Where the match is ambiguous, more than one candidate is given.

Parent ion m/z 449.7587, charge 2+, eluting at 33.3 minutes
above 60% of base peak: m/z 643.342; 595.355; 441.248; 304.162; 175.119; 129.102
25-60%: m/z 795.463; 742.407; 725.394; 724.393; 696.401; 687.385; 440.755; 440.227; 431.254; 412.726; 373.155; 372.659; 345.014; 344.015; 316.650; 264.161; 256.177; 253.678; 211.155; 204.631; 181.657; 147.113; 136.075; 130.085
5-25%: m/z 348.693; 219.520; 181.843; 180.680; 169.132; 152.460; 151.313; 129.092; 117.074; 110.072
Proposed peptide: RVPLEER [0.80]
Peak assignments:
175.119  y1
256.177  b2
304.162  y2
440.755  prec-H2O²⁺
441.248  prec-NH3²⁺
595.355  b5
643.342  y5
696.401  a6
724.393  b6
742.407  y6

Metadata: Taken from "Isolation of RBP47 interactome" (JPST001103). The sample comes from Arabidopsis thaliana. The sample: material: leaf; extract: anti-GFP immunoprecipitate, on-bead tryptic digest. Digestion was done with trypsin. These spectra were measured on LTQ Orbitrap.